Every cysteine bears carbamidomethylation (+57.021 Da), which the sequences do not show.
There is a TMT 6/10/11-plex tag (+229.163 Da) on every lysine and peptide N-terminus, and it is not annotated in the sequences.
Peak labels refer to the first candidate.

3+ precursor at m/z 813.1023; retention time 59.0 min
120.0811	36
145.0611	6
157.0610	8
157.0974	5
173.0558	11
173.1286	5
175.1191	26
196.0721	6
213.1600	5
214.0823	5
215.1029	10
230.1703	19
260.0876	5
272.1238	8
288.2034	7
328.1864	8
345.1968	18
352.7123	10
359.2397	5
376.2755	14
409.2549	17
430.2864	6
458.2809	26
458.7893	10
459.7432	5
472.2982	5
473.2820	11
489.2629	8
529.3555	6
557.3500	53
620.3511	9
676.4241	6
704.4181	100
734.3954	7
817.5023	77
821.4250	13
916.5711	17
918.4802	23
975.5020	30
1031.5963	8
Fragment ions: 175.1191 -> y1 +R; 288.2034 -> y2 +I; 359.2397 -> y3 +A; 473.2820 -> y4 +N; 620.3511 -> y5 +F; 734.3954 -> y6 +N; 821.4250 -> y7 +S; 918.4802 -> y8 +P; 459.7432 -> y8^2; 975.5020 -> y9 +G; 345.1968 -> b1 +D; 458.2809 -> b2 +I; 557.3500 -> b3 +V; 704.4181 -> b4 +F; 817.5023 -> b5 +L; 916.5711 -> b6 +V; 1031.5963 -> b7 +D; 430.2864 -> a2; 529.3555 -> a3; 676.4241 -> a4; 145.0611 -> GS internal; 173.0558 -> DG internal; 213.1600 -> IV internal; 215.1029 -> VD internal; 260.0876 -> DGS internal; 272.1238 -> VDG internal; 328.1864 -> LVD internal; 120.0811 -> F immonium; 230.1703 -> tag ion
Top candidate: DIVFLVDGSSSLGPSNFNAIR
Estimated probability: 0.99
Formula: C106[13C]4H174N27[15N]O34
Monoisotopic mass: 2436.2852 Da
Precursor mass error: -0.0 ppm
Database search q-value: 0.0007
Protein match: Collagen alpha-3(VI) chain (Col6a3, E9PWQ3)
Neutral mass: 2436.285 Da
Residues the ladder does not order: G8-L12

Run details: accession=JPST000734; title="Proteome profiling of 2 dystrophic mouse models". The sample is from Mus musculus. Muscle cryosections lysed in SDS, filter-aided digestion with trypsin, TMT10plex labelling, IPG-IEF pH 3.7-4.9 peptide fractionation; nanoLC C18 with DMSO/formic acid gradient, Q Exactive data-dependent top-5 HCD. Sample conditions: strain: C57BL/6 background; material: tibialis anterior muscle; health: mixed: healthy and Duchenne muscular dystrophy models; time: 80 weeks of age; multiplexed genotypes: wild type, mdx, mdx52 (3 mice each); fraction: IEF fraction 19. Enzymatic digestion was performed using trypsin. Peptides were fragmented with HCD and the spectra were recorded on Q Exactive.